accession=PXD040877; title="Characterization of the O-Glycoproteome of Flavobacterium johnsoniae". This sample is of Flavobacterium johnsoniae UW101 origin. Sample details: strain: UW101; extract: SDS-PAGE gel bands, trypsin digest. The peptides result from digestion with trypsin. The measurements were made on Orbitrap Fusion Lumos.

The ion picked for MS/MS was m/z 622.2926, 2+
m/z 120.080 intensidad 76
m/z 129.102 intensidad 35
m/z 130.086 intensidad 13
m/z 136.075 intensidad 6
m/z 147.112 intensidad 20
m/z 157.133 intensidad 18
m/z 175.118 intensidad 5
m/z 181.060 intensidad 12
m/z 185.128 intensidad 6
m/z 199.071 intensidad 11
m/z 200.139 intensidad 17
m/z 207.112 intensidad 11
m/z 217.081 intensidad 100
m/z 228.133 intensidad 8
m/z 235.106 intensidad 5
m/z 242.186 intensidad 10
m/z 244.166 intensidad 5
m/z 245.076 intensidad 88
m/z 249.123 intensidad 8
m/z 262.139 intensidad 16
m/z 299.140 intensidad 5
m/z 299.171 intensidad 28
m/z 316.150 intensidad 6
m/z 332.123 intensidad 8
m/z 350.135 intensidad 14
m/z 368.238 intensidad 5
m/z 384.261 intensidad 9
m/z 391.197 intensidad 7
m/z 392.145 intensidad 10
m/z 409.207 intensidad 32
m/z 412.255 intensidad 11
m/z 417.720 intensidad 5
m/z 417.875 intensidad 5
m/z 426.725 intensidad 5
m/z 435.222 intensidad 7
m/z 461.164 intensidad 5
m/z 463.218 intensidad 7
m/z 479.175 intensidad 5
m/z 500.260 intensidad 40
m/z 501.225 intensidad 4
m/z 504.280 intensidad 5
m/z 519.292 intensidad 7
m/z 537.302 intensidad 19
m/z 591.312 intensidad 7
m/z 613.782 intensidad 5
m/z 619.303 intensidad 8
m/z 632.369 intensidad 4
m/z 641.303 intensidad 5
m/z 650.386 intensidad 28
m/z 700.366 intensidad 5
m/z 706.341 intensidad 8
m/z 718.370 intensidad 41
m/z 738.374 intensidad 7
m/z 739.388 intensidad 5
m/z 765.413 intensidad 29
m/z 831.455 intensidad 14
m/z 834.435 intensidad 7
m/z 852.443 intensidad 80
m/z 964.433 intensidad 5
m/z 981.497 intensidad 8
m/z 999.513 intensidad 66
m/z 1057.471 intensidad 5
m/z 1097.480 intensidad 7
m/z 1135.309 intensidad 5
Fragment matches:
m/z 147.112: y1
m/z 262.139: y2
m/z 409.207: y3
m/z 537.302: y4
m/z 650.386: y5
m/z 765.413: y6
m/z 852.443: y7
m/z 426.725: y7(2+)
m/z 999.513: y8
m/z 500.260: y8(2+)
m/z 245.076: b2
m/z 392.145: b3
m/z 479.175: b4
m/z 1097.480: b9
m/z 129.102: y1-H2O
m/z 130.086: y1-NH3
m/z 391.197: y3-H2O
m/z 519.292: y4-H2O
m/z 632.369: y5-H2O
m/z 834.435: y7-H2O
m/z 417.720: y7-H2O(2+)
m/z 981.497: y8-H2O
m/z 461.164: b4-H2O
m/z 964.433: b8-H2O
m/z 217.081: a2
m/z 613.782: precursor-NH3(2+)
m/z 207.112: internal FS-CO
m/z 235.106: internal FS
m/z 242.186: internal LK
m/z 316.150: internal SDL
m/z 332.123: internal FSD-H2O
m/z 350.135: internal FSD
m/z 463.218: internal FSDL
m/z 504.280: internal DLKF
m/z 120.080: immonium F
Interpretation: DEFSDLKFDK
Reliability: very high
Modifications: none
Formula: C56H82N12O20
Calculated mass: 1242.5768 Da
Precursor mass error: -5.0 ppm
Share of listed intensity explained: 74%
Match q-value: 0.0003
From protein: peptidylprolyl isomerase (Fjoh_2368, A5FHC0)
Species: Flavobacterium johnsoniae
Neutral mass: 1242.571 Da